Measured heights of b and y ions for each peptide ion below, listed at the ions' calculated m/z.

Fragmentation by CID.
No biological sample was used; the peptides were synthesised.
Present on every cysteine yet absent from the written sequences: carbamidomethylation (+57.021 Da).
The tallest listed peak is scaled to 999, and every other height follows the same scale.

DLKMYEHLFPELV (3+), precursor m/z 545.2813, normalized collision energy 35
231.17 30 y(2)
457.27 20 y(4)
589.29 20 b(9) 2+
702.34 250 b(11) 2+
703.36 360 y(11) 2+
758.88 450 b(12) 2+
759.90 999 y(12) 2+

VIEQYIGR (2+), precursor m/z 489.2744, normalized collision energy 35
175.12 90 y(1)
213.16 310 b(2)
232.14 240 y(2)
342.20 90 b(3)
345.22 160 y(3)
383.20 130 y(6) 2+
439.74 120 y(7) 2+
470.26 140 b(4)
508.29 240 y(4)
633.32 100 b(5)
636.35 260 y(5)
746.41 110 b(6)
765.39 999 y(6)
803.43 40 b(7)
878.47 40 y(7)

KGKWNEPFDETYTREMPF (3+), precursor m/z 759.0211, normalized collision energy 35
263.14 100 y(2)
494.26 10 b(8) 2+
551.77 40 b(9) 2+
616.29 20 b(10) 2+
666.81 40 b(11) 2+
679.32 20 y(5)
743.38 20 b(6)
748.35 20 b(12) 2+
780.37 50 y(6)
876.92 30 b(14) 2+
941.44 80 b(15) 2+
943.43 60 y(7)
1006.96 999 b(16) 2+
1044.48 20 y(8)
1045.47 20 y(16) 2+
1073.98 20 y(17) 2+
1173.52 20 y(9)